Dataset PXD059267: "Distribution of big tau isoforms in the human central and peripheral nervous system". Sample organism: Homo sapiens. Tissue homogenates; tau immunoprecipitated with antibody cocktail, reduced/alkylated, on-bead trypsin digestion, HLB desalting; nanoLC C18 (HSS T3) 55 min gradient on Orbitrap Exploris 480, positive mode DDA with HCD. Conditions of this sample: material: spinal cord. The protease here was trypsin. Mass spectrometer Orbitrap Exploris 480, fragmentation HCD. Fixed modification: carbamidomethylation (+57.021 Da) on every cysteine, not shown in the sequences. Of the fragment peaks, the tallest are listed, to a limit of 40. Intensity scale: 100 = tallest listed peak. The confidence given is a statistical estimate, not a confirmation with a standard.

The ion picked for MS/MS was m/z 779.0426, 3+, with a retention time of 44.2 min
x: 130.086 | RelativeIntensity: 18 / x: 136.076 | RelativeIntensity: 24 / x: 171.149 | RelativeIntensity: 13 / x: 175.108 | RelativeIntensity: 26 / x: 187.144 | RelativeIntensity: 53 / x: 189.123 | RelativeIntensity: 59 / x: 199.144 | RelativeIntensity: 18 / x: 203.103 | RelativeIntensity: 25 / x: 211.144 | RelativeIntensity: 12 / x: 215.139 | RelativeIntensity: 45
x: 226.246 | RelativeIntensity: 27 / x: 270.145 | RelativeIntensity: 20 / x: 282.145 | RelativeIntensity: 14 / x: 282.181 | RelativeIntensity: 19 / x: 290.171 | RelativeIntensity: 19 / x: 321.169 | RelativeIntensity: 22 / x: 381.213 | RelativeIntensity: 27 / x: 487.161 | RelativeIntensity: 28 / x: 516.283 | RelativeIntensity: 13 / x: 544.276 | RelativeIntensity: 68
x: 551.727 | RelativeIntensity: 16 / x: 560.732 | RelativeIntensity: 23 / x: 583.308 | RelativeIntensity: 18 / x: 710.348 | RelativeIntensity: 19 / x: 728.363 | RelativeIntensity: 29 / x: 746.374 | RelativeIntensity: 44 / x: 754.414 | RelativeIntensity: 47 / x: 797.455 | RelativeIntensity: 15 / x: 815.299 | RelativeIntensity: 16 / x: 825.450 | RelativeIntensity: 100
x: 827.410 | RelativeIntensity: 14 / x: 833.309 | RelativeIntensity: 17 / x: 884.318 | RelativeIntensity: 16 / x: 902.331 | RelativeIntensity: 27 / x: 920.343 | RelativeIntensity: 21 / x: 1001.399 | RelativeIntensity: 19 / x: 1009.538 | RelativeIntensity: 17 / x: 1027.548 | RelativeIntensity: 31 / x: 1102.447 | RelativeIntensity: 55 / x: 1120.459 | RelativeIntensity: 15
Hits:
1. TTPPSVYPLAPGCGDTTGSSVTLG (90%)
Modifications: only the fixed ones
Elemental formula: C100H159N25O37S
Precursor mass error: +0.4 ppm
Share of listed intensity explained: 41%
Backbone bonds with an ion: 6 of 23
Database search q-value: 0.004
Measured neutral mass: 2334.106 Da
Specificity: one end was not made by the enzyme
Stretches of unproven order: P3-V6, P8-A10, P11-V21, L23-G24
Assignments: [(136.076, "Y immonium"), (175.108, "a2"), (189.123, "y2"), (203.103, "b2"), (282.145, "b3-H2O"), (282.181, "internal PLA"), (290.171, "y3"), (381.213, "internal PPSV"), (487.161, "internal PGCGD"), (544.276, "internal PPSVY"), (583.308, "b6"), (728.363, "b7-H2O"), (746.374, "b7"), (1009.538, "b10-H2O"), (1027.548, "b10")]